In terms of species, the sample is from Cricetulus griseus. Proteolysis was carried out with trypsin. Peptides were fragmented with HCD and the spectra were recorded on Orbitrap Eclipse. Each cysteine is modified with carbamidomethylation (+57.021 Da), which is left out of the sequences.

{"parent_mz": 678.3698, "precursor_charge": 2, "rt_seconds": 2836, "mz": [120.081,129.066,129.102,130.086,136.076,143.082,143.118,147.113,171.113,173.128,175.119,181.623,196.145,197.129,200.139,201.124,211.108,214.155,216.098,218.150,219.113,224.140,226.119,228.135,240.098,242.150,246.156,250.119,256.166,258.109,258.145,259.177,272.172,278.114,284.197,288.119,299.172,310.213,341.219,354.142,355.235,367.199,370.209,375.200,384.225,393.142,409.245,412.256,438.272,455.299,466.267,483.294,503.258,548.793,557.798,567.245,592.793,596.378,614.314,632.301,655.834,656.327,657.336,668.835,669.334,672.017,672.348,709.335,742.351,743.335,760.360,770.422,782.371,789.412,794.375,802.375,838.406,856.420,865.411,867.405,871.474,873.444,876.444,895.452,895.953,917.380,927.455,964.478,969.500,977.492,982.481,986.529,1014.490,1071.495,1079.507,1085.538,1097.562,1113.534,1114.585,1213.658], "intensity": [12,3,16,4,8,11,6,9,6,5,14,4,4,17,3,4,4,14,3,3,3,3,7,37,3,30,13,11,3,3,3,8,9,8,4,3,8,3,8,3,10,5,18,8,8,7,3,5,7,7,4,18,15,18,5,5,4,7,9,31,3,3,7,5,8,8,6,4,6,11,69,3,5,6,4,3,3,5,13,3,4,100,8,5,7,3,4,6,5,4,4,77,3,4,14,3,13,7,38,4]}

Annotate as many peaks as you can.
- y1 +R, 175.119
- y2 +A, 246.156
- y3 +E, 375.200
- y4 +Q, 503.258
- y5 +E, 632.301
- y6 +Q, 760.360
- y7 +L, 873.444
- y8 +L, 986.529
- y9 +Q, 1114.585
- y9++, 557.798
- y10 +V, 1213.658
- b2 +AA, 143.082
- b3 +V, 242.150
- b4 +Q, 370.209
- b5 +L, 483.294
- b6 +L, 596.378
- y6-H2O, 742.351
- y6-NH3, 743.335
- y7-NH3, 856.420
- y8-NH3, 969.500
- y9-NH3, 1097.562
- y9-H2O++, 548.793
- b3-H2O, 224.140
- b5-NH3, 466.267
- a3, 214.155
- a5, 455.299
- internal AV-CO, 143.118
- internal AV, 171.113
- internal VQ-CO, 200.139
- internal VQ, 228.135
- internal QE-H2O, 240.098
- internal QE, 258.109
- internal AVQ, 299.172
- internal VQL, 341.219
- internal QLL, 355.235
- internal AVQL, 412.256

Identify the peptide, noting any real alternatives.
AAVQLLQEQEAR (almost certain)

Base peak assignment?
That peak, m/z 873.444, is y7: the last 7 residues (LQEQEAR), charge 1+.